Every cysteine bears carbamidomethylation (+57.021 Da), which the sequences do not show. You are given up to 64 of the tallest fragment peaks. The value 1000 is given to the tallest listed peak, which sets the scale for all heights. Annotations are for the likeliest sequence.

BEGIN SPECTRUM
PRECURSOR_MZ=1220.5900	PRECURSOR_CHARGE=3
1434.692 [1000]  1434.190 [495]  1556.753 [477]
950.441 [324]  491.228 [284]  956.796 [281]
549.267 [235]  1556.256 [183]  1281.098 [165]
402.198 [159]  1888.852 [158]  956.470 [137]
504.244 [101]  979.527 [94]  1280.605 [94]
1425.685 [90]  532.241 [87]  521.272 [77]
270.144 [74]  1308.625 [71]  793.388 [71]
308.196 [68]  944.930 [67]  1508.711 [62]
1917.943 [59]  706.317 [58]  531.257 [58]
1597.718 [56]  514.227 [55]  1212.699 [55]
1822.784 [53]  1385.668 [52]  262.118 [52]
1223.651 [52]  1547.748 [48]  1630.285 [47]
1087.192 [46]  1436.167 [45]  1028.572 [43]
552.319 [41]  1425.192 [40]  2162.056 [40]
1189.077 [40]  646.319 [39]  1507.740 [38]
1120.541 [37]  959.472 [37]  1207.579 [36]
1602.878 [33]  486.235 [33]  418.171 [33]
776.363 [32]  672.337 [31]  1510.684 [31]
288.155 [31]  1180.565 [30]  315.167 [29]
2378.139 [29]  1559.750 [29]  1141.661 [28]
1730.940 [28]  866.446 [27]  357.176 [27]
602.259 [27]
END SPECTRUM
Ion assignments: nothing assigned
Peptide matches: no reliable match

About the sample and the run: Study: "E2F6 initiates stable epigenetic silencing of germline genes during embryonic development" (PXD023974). The sample analysed here came from Mus musculus. Sample conditions: strain: E14TG2a embryonic stem cells; material: nuclear extract; genotype: 3xHA-E2F6 expressing; treatment: anti-HA immunoprecipitation. The mass spectrometer was Q Exactive Plus.